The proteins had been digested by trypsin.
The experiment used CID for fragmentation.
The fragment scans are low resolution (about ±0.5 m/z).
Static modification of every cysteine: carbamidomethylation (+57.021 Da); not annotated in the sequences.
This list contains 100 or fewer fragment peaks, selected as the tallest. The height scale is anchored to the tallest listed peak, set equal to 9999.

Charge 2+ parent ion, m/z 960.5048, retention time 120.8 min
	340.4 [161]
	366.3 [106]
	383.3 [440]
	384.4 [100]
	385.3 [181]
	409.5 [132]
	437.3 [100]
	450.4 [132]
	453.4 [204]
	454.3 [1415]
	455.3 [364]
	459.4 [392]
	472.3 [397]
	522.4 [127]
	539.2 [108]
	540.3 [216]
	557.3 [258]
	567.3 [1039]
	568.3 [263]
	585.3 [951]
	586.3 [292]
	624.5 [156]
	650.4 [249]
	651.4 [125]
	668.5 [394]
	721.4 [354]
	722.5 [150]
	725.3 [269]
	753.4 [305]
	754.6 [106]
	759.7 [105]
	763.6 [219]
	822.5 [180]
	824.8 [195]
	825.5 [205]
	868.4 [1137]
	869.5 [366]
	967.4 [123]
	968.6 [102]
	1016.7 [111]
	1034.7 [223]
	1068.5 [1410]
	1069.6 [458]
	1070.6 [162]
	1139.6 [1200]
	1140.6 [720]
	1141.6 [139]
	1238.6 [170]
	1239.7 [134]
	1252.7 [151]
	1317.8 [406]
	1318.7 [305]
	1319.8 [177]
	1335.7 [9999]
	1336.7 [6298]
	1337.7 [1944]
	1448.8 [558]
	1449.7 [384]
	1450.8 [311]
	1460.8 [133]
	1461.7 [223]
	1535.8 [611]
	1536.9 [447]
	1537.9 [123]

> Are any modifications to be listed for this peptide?
Modifications to report: none.

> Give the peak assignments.
y6 753.4, y7 868.4, y8 967.4, y9 1068.5, y10 1139.6, y12 1335.7, y12++ 668.5, y13 1448.8, y14 1535.8, b5 472.3, b6 585.3, y12-H2O 1317.8, b5-H2O 454.3, b6-H2O 567.3, b8-H2O 763.6, b11-H2O 1034.7, a6 557.3, b6-H2O isotope 568.3, b6 isotope 586.3, y6 isotope 754.6, y7 isotope 869.5, y9 isotope 1069.6, y10 isotope 1140.6, y12 isotope 1336.7, y13 isotope 1449.7, y14 isotope 1536.9

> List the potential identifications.
  AEALSLPVATVDENYLSK (confidence 0.99)

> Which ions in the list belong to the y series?
y6, y7, y8, y9, y10, y12, y13 and y14.

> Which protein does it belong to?
cysteine synthase (B9G79_10430, A0A1Z3N940, Bdellovibrio bacteriovorus), residues 310 to 327.

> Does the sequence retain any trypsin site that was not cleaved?
No site was missed.

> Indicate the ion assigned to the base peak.
Peak m/z 1335.7 -> y12: the last 12 residues (PVATVDENYLSK), charge 1+.